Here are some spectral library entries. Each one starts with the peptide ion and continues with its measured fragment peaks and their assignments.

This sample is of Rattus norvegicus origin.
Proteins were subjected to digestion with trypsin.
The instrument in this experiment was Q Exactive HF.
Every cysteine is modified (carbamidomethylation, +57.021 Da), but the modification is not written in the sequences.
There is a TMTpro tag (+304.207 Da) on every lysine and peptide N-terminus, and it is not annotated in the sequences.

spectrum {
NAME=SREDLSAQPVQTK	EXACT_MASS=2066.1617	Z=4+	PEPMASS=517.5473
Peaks
110.071[0.076]
140.070[0.013]
169.133[0.129] "int PV-CO"
185.092[0.014]
197.128[0.020] "int PV"
230.170[0.039]
232.177[0.018]
233.180[0.020]
305.214[0.053] "tag ion"
323.225[0.065]
325.187[0.011] "int QPV"
388.288[0.027]
440.283[0.013]
451.320[0.185] "y1"
552.367[0.169] "y2"
587.311[0.012] "b8-H2O²⁺"
645.390[0.034]
662.416[0.076] "y3-H2O"
663.399[0.097] "y3-NH3"
679.425[0.011]
680.426[0.175] "y3"
695.388[0.044]
775.391[0.016] "b4-NH3"
779.495[0.012] "y4"
792.416[0.104] "b4"
903.434[0.011]
905.500[0.031] "b5"
920.461[0.012]
922.466[0.012]
964.537[0.025] "a6"
974.522[0.097] "b6-H2O"
992.533[0.173] "b6"
1002.495[0.029]
1006.508[0.051]
1017.564[0.013]
1031.493[0.128]
1035.575[0.166] "a7"
1045.559[0.039] "b7-H2O"
1063.569[0.425] "b7"
1080.596[0.287]
1156.591[0.018]
1163.633[0.349] "a8"
1174.602[0.043] "b8-NH3"
1191.628[1.000] "b8"
1228.631[0.041]
1229.729[0.023]
1230.626[0.037]
1231.728[0.018]
1233.647[0.057]
1235.753[0.012]
1237.646[0.014]
1237.750[0.018]
1239.764[0.011]
1288.681[0.046] "b9"
1319.733[0.013]
1359.753[0.025] "a10"
1387.752[0.025] "b10"
1390.770[0.147]
1390.864[0.084]
1393.873[0.082]
1395.770[0.017]
1418.764[0.014]
1550.898[0.040]
1550.998[0.068]
}
Confidence in the match: 0.99

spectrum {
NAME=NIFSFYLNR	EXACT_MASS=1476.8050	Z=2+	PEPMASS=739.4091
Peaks
112.087[0.015] "imm R-NH3"
120.081[0.080] "imm F"
136.076[0.158] "imm Y"
158.092[0.017] "y1-NH3"
175.119[0.117] "y1"
230.170[0.031]
233.180[0.021]
255.109[0.015]
272.135[0.040] "y2-NH3"
289.162[0.019] "y2"
305.214[0.024] "tag ion"
374.719[0.015]
385.220[0.016] "y3-NH3"
402.245[0.015] "y3"
419.257[0.079] "b1"
451.319[0.035]
504.346[0.022] "a2"
532.341[0.046] "b2"
533.324[0.022]
565.309[0.025] "y4"
580.362[0.027]
592.362[0.025]
640.318[0.015]
646.409[0.025]
673.456[0.022]
679.409[0.036] "b3"
711.435[0.023]
712.377[0.023] "y5"
721.422[0.016]
729.445[0.047]
743.425[0.017]
747.458[0.019]
748.430[0.047] "b4-H2O"
766.441[0.072] "b4"
799.410[0.043] "y6"
800.479[0.019]
818.494[0.057]
820.524[0.022]
858.451[0.020]
885.516[0.021] "a5"
895.499[0.038] "b5-H2O"
913.509[0.091] "b5"
946.477[0.069] "y7"
981.557[0.020]
1048.578[0.015] "a6"
1059.561[0.058] "y8"
1076.573[0.058] "b6"
1156.576[0.024]
1173.601[0.026]
1189.659[0.015] "b7"
1245.635[0.044]
1248.645[0.043]
1259.648[0.030]
1282.625[0.016]
1286.649[0.022]
1299.647[0.111]
1303.660[0.167]
1316.670[0.951]
1320.683[1.000]
1344.668[0.036]
1347.674[0.100]
1459.783[0.055]
1475.869[0.024]
1477.805[0.605] "prec"
}
Confidence in the match: 0.99

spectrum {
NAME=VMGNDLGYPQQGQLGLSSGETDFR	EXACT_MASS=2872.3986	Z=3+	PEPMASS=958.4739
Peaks
115.087[0.102]
136.076[0.438] "imm Y"
138.055[0.064]
175.119[0.100] "y1"
186.087[0.038] "int QG"
198.124[0.063] "int PQ-CO"
204.087[0.045]
226.119[0.312] "int PQ"
230.170[0.045]
243.145[0.075]
257.124[0.039] "int QQ"
297.119[0.047]
305.214[0.056] "tag ion"
314.146[0.064] "int QQG"
322.187[0.544] "y2"
323.225[0.080]
337.151[0.039]
354.177[0.214] "int PQQ"
376.288[0.050] "a1"
404.283[0.263] "b1"
411.199[0.069] "int PQQG"
428.226[0.083]
437.215[0.039] "y3"
451.320[0.058]
522.230[0.051]
535.323[0.137] "b2"
538.262[0.065] "y4"
539.258[0.134] "int PQQGQ"
592.345[0.055] "b3"
652.342[0.058] "int PQQGQL"
706.387[0.093] "b4"
724.326[0.115] "y6"
811.357[0.180] "y7"
821.414[0.720] "b5"
898.390[0.459] "y8"
906.504[0.033] "a6"
934.498[0.319] "b6"
974.498[0.036] "b7-NH3"
991.520[1.000] "b7"
1011.474[0.150] "y9"
1039.497[0.067]
1050.475[0.047] "y10-H2O"
1068.496[0.804] "y10"
1126.588[0.458] "a8"
1136.563[0.075] "b8-H2O"
1154.583[0.916] "b8"
1163.566[0.032] "y11-H2O"
1181.579[0.374] "y11"
1292.617[0.051] "y12-NH3"
1309.636[0.085] "y12"
1349.636[0.060] "y13-NH3"
1366.660[0.456] "y13"
1379.694[0.049] "b10"
1398.643[0.032]
1476.708[0.032] "y14-H2O"
1477.693[0.110] "y14-NH3"
1494.720[0.175] "y14"
1605.752[0.045] "y15-NH3"
1622.778[0.047] "y15"
1684.786[0.076]
1702.804[0.126] "y16-NH3"
1719.829[0.402] "y16"
1916.830[0.076]
2455.253[0.044]
}
Confidence in the match: 0.99

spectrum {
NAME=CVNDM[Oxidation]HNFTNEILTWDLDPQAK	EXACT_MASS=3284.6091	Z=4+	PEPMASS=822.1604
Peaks
110.071[0.068] "imm H"
115.087[0.064]
120.081[0.129] "imm F"
159.092[0.224] "imm W"
198.124[0.042] "int PQ-CO"
226.119[0.132] "int PQ"
230.170[0.036]
260.139[0.050] "int TW-CO"
285.087[0.037]
288.134[0.050] "int TW"
302.114[0.056] "int WD"
305.215[0.040] "tag ion"
323.225[0.080]
403.161[0.067] "int TWD"
451.320[0.279] "y1"
522.357[0.403] "y2"
632.405[0.066] "y3-H2O"
633.389[0.090] "y3-NH3"
650.416[0.136] "y3"
730.442[0.078] "y4-NH3"
747.469[0.955] "y4"
793.384[0.136] "b4"
862.497[0.102] "y5"
876.415[0.036] "b5-CH4SO"
940.419[0.045] "b5"
1013.479[0.044] "b6-CH4SO"
1077.477[0.067] "b6"
1127.521[0.076] "b7-CH4SO"
1191.520[0.164] "b7"
1274.591[0.061] "b8-CH4SO"
1310.594[0.056] "a8"
1338.590[0.164] "b8"
1421.627[0.085] "b9-H2O"
1439.638[0.098] "b9"
1455.846[0.038]
1489.682[0.069] "b10-CH4SO"
1535.665[0.081] "b10-H2O"
1553.680[0.224] "b10"
1590.728[0.039]
1601.701[0.056]
1618.725[0.297] "b11-CH4SO"
1637.711[0.037]
1654.727[0.104] "a11"
1665.701[0.134] "b11-NH3"
1682.722[1.000] "b11"
1703.811[0.037]
1714.785[0.040]
1731.808[0.133] "b12-CH4SO"
1767.811[0.101] "a12"
1778.787[0.084] "b12-NH3"
1795.806[0.409] "b12"
1844.892[0.047] "b13-CH4SO"
1845.044[0.038]
1908.891[0.156] "b13"
1927.929[0.066]
1991.927[0.151] "b14-H2O"
2009.934[0.039] "b14"
2090.132[0.064]
2161.166[0.063]
2232.204[0.067]
2346.243[0.137]
2446.310[0.054]
2465.293[0.049]
2502.331[0.050]
}
Confidence in the match: 0.99